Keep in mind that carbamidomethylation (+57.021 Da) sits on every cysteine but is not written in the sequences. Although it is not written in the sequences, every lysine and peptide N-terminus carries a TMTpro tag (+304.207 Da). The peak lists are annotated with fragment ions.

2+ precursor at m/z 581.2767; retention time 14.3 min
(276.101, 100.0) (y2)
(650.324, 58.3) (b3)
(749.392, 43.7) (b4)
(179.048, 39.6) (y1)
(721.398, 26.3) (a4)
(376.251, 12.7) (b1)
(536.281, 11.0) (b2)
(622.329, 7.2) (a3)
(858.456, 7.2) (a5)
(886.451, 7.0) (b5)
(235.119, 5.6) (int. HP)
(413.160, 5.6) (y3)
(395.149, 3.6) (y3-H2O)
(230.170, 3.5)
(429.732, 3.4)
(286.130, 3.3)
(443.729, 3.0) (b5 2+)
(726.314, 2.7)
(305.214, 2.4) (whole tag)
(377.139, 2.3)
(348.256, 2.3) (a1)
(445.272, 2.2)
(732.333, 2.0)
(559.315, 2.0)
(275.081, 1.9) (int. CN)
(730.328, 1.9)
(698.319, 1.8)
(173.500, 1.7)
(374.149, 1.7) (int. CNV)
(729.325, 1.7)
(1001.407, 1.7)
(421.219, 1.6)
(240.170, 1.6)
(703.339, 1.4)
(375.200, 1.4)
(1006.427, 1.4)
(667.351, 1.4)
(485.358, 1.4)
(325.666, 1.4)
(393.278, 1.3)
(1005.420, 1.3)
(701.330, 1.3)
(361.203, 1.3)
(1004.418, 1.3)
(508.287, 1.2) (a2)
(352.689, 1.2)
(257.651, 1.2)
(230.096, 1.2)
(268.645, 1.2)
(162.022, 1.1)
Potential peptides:
- ACNVHPC, near certain, 99%
Modified residues: only the fixed ones; Theoretical neutral mass: 1160.5391 Da; Precursor mass error: -0.3 ppm; Explained intensity: 86%; Cleavages seen: 6 of 6; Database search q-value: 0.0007

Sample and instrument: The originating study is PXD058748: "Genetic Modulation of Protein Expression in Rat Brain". Species sampled: Rattus norvegicus. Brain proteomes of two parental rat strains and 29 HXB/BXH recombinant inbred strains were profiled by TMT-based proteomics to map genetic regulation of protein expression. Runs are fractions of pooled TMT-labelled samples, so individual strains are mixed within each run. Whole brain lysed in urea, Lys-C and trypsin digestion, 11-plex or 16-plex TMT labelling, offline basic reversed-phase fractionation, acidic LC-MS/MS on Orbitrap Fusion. Sample details: material: whole brain. Proteins were cut into peptides with trypsin. Mass spectrometer Orbitrap Fusion, fragmentation HCD.